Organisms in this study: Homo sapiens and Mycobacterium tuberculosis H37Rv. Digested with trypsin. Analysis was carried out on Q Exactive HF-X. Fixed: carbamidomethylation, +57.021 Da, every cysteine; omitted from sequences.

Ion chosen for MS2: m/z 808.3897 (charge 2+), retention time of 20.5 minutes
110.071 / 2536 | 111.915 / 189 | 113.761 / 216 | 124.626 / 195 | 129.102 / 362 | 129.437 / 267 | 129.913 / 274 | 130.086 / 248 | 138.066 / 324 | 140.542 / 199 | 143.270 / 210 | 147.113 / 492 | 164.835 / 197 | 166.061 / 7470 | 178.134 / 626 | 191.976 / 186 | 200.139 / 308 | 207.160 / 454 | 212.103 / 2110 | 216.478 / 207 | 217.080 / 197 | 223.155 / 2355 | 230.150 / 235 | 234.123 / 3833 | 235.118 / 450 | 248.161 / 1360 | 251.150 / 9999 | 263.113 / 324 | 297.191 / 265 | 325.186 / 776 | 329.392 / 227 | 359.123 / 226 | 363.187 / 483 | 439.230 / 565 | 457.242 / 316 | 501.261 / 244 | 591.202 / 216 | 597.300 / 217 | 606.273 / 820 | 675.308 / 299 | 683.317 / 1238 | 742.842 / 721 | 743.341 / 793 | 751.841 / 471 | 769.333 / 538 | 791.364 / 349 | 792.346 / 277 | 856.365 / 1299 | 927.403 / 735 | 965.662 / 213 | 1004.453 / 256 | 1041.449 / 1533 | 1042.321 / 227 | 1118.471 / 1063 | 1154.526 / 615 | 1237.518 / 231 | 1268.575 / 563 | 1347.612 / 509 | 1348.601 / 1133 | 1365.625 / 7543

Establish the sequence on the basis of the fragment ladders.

Converting the precursor at m/z 808.3897 (2+) to neutral mass gives 1614.765 Da.

y fragments, read from the C-terminus, starting with one water and one proton (19.018):
y1 147.113: +128.095 = K
y2 248.161: +101.048 = T
y3 363.187: +115.026 = D
y5 606.273: +243.086 = maybe D + Q, or E + N, or G + W; order not shown
y6 769.333: +163.060 = Y
y7 856.365: +87.032 = S
y8 927.403: +71.038 = A
y9 1041.449: +114.046 = N
y10 1154.526: +113.077 = L/I
y11 1268.575: +114.049 = N
y12 1365.625: +97.050 = P
From the last y ion to the intact peptide (MH+): 250.15 = maybe H + L/I; order not shown

Partial sequence: (250.15 Da)PNLNASY(243.086 Da)DTK. Read L as L or I.

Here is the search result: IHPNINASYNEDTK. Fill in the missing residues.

The gap of 250.15 is IH, calculated 250.143.
The gap of 243.086 is NE, calculated 243.086.
Peptide mass: 1614.764 Da (calculated).

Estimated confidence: 99%
Fragment annotation: H immonium = 110.071; y1-H2O+ = 129.102; y1-NH3+ = 130.086; y1+ = 147.113; internal PN = 212.103; internal DT = 217.080; a2+ = 223.155; y2-H2O+ = 230.150; internal HP = 235.118; y2+ = 248.161; b2+ = 251.150; internal PNI = 325.186; y3+ = 363.187; internal PNIN = 439.230; internal PNINAS = 597.300; y5+ = 606.273; y12++ = 683.317; y13-H2O++ = 742.842; y13-NH3++ = 743.341; y13++ = 751.841; y6+ = 769.333; y7+ = 856.365; y8+ = 927.403; y9+ = 1041.449; y10+ = 1154.526; y11+ = 1268.575; y12-H2O+ = 1347.612; y12-NH3+ = 1348.601; y12+ = 1365.625